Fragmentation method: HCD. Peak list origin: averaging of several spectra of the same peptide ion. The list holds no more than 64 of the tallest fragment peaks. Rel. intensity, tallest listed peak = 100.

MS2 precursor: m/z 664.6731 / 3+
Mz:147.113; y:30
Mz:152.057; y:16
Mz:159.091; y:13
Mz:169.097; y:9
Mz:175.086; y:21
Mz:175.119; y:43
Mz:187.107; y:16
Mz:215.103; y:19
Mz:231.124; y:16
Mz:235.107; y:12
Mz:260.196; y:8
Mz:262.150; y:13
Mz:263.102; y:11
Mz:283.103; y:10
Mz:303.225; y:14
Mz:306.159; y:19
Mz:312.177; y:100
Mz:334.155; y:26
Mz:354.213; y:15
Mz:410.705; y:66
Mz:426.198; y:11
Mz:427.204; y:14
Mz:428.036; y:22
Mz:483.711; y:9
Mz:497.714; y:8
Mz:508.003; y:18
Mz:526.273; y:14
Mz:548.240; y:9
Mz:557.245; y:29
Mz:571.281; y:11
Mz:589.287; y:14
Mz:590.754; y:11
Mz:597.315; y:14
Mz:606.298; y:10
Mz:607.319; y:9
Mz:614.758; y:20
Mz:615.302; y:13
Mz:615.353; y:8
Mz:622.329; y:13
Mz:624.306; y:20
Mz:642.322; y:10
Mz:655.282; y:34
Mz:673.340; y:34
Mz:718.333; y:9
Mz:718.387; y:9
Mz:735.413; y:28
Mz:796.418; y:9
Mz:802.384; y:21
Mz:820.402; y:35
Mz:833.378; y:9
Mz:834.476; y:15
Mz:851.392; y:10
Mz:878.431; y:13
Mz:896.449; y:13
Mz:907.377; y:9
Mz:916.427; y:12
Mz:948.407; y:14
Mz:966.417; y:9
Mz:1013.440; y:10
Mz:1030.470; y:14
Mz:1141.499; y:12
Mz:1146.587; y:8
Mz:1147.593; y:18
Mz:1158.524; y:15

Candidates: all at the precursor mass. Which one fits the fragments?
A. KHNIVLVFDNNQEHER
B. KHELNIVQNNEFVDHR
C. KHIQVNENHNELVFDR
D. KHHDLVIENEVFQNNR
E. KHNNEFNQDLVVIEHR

Choose B, KHELNIVQNNEFVDHR.

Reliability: 99%
Peaks accounted for: y1 (175.119), y2 (312.177), y3 (427.204), y4 (526.273), b5 (622.329), y5 (673.340), b6-NH3 (718.387), b6 (735.413), y6 (802.384), b7 (834.476), y7 (916.427), y8-NH3 (1013.440), y8 (1030.470), y9-NH3 (1141.499), y9 (1158.524)